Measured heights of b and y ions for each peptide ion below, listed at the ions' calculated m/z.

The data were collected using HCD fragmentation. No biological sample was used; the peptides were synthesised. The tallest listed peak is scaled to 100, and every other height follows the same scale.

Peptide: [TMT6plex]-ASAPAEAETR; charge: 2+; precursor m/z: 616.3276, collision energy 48
175.119 67 y1
276.167 100 y2
301.207 42 b1
387.193 2 y7^2
388.239 66 b2
405.209 5 y3
459.276 82 b3
476.246 29 y4
556.329 9 b4
605.289 4 y5
627.366 41 b5
676.326 3 y6
756.409 33 b6
773.379 16 y7
827.446 9 b7
844.416 5 y8
931.448 7 y9
956.489 3 b8

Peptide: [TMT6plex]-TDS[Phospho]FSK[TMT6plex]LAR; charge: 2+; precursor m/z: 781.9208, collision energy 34
175.119 53 y1
246.156 9 y2
331.218 18 b1
359.240 11 y3
446.245 100 b2
475.803 10 y6^2
803.530 15 y5
950.598 29 y6
1117.597 10 y7

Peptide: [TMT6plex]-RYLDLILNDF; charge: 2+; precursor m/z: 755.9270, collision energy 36
166.086 10 y1
281.113 15 y2
386.271 7 b1
395.156 4 y3
445.768 67 b5^2
502.311 67 b6^2
549.335 3 b2
558.853 37 b7^2
615.874 28 b8^2
621.324 1 y5
662.419 7 b3
673.388 64 b9^2
777.446 100 b4
890.530 79 b5
1003.614 64 b6
1116.698 18 b7
1230.741 10 b8
1345.768 6 b9

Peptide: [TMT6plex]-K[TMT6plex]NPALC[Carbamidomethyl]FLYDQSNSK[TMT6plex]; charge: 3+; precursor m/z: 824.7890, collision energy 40
294.218 6 b1^2
351.239 42 b2^2
376.276 29 y1
399.766 23 b3^2
435.284 99 b4^2
463.308 29 y2
491.826 62 b5^2
571.841 100 b6^2
577.351 24 y3
587.428 19 b1
645.376 30 b7^2
664.383 37 y4
701.471 28 b2
701.918 10 b8^2
783.449 2 b9^2
792.441 24 y5
798.524 6 b3
840.963 6 b10^2
869.561 18 b4
907.468 25 y6
982.645 15 b5
1070.532 22 y7
1142.676 8 b6
1183.616 7 y8
1289.744 4 b7
1330.684 2 y9
1402.828 2 b8
1490.715 2 y10

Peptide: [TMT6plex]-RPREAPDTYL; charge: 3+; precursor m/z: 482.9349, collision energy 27
132.102 41 y1
295.165 20 y2
320.216 4 b3^2
384.738 5 b4^2
396.213 4 y3
420.256 4 b5^2
526.296 68 b7^2
576.820 100 b8^2
658.351 84 b9^2
679.330 1 y6

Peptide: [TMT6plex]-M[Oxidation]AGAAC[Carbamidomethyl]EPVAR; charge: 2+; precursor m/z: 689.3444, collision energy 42
175.119 68 y1
246.156 10 y2
345.224 2 y3
377.206 11 b1
442.277 100 y4
448.243 3 b2
505.264 2 b3
571.320 8 y5
576.301 8 b4
647.338 9 b5
731.350 6 y6
802.388 10 y7
807.369 4 b6
873.425 25 y8
930.446 21 y9
936.412 7 b7
1001.483 36 y10

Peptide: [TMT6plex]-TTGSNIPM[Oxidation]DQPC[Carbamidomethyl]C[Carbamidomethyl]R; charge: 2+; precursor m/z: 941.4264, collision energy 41
175.119 17 y1
331.218 27 b1
335.150 8 y2
432.266 13 b2
489.287 12 b3
495.180 3 y3
576.319 22 b4
592.233 26 y4
690.362 100 b5
720.292 88 y5
803.446 39 b6
835.319 7 y6
1079.407 1 y8
1162.561 1 b9

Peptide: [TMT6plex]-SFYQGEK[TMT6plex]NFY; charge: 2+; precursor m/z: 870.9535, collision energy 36
317.202 85 b1
464.271 100 b2
627.334 71 b3
649.861 19 b7^2
706.882 94 b8^2
755.393 69 b4
780.417 35 b9^2
800.450 58 y4
812.414 40 b5
929.493 21 y5
941.457 81 b6
986.514 94 y6
1114.573 50 y7
1277.636 52 y8
1424.705 31 y9

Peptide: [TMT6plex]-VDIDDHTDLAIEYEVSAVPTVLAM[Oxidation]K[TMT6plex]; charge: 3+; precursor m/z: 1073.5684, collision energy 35
329.239 2 b1
376.276 15 y1
444.266 7 b2
462.735 8 b6^2
502.804 3 y7^2
513.259 9 b7^2
523.311 7 y2
557.350 2 b3
570.772 79 b8^2
594.348 10 y3
627.314 61 b9^2
662.833 100 b10^2
672.377 11 b4
707.432 7 y4
719.375 24 b11^2
783.896 47 b12^2
787.404 19 b5
806.501 2 y5
865.428 11 b13^2
924.462 7 b6
929.949 16 b14^2
979.483 4 b15^2
1004.601 40 y7
1022.999 2 b16^2
1025.510 3 b7
1103.670 6 y8
1140.537 11 b8
1174.707 3 y9
1253.621 8 b9
1261.739 6 y10
1324.658 10 b10
1360.807 2 y11
1437.742 5 b11
1566.785 3 b12

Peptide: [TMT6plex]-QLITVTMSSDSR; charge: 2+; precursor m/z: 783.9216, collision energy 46
175.119 37 y1
262.151 100 y2
358.229 91 b1
377.178 3 y3
471.313 43 b2
551.242 4 y5
584.397 23 b3
682.282 3 y6
685.445 18 b4
783.330 2 y7
784.513 5 b5
885.561 2 b6
1096.530 1 y10

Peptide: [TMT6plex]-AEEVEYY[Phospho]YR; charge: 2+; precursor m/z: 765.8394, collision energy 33
175.119 100 y1
301.207 56 b1
338.182 16 y2
430.250 56 b2
559.292 63 b3
581.212 12 y3
658.361 44 b4
744.275 49 y4
787.404 93 b5
873.318 8 y5
950.467 33 b6
972.386 20 y6
1101.429 10 y7
1193.496 21 b7
1230.471 9 y8
1356.560 17 b8

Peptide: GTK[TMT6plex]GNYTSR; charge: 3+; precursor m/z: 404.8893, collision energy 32
159.076 6 b2
175.119 79 y1
262.151 43 y2
363.199 85 y3
516.334 25 b3
519.775 11 b8^2
526.262 100 y4
527.796 58 y7^2
573.356 32 b4
640.305 18 y5
687.399 15 b5
697.326 38 y6